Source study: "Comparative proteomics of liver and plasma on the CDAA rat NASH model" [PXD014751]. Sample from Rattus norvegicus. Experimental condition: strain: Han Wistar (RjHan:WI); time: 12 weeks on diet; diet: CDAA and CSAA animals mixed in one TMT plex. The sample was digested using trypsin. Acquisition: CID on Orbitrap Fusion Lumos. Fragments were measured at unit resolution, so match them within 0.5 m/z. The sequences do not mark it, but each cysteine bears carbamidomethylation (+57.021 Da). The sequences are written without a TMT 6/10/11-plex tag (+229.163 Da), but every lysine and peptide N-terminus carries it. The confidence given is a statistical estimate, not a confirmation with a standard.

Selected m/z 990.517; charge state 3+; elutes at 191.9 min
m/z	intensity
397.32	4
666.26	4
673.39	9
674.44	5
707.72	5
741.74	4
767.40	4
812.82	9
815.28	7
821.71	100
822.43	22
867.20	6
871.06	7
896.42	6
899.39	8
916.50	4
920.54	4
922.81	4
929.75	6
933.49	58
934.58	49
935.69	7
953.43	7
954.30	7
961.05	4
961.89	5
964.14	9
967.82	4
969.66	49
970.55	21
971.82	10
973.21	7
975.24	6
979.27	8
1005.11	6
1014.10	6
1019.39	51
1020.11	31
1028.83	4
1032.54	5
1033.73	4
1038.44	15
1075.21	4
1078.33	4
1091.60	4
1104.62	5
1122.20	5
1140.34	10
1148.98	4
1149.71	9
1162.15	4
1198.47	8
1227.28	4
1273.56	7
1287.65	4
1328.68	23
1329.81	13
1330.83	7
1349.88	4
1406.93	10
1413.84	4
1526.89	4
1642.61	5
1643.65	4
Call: RGPFELEAFYSDPQAVPYPEAK
Match confidence: 90%
Modifications: only the fixed ones
Elemental formula: C133[13C]8H207N29[15N]2O39
Calculated monoisotopic mass: 2968.5377 Da
Backbone bonds with an ion: 5 of 21
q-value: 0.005
Protein's organism: Rattus norvegicus
Neutral mass: 2968.529 Da
Order not fixed by the main ion series: R1-S11, P13-A15, P17-Y18, P19-K22
Assigned peaks: 821.71: b12 2+, 933.49: y6, 1019.39: b16 2+, 969.66: b15 2+, 1328.68: y10, 1329.81: y10 iso1, 1140.34: b18-H2O 2+, 673.39: y4, 812.82: b12-H2O 2+ or b12-NH3 2+, 1032.54: y7, 1148.98: b18 2+, 916.50: y6-NH3, 1526.89: b11